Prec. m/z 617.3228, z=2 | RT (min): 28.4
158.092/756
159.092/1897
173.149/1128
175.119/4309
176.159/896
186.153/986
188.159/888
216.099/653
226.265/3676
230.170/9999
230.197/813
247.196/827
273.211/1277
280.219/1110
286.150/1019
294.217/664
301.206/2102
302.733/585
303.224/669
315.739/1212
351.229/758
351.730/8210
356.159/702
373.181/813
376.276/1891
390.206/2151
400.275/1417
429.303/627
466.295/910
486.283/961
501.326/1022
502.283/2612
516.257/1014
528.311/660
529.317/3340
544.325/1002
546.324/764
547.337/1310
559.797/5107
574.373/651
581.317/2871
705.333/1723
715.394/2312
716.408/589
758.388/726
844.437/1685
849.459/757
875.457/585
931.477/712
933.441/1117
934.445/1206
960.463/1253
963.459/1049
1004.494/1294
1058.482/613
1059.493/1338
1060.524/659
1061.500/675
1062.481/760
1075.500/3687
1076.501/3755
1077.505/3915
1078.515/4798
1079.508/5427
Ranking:
- [TMT6plex]-AVEWESQR: 99%
PTMs: a TMT 6/10/11-plex tag on the N-terminus | Chemical formula: C51[13C]4H85N14[15N]O17 | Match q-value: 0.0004 | Measured neutral mass: 1232.631 Da
Peak labels: {"y1-NH3": 158.09, "imm W": 159.09, "y1": 175.12, "whole tag": 230.17, "a1": 273.21, "y2-NH3": 286.15, "b1": 301.21, "y3-NH3": 373.18, "y3": 390.21, "b2": 400.28, "a3": 501.33, "b3": 529.32, "y5": 705.33, "b4": 715.39, "b5": 844.44, "b6": 931.48, "y7": 933.44, "y7 isotope": 934.45}

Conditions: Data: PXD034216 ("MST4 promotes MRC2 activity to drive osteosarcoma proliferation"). Derived from Homo sapiens. Experimental condition: strain: SaOS-2; material: osteosarcoma cells; tmt mix: MST4 overexpression and empty vector control, three replicates each. Digestion of the proteins employed trypsin. Instrument: Orbitrap Fusion, HCD.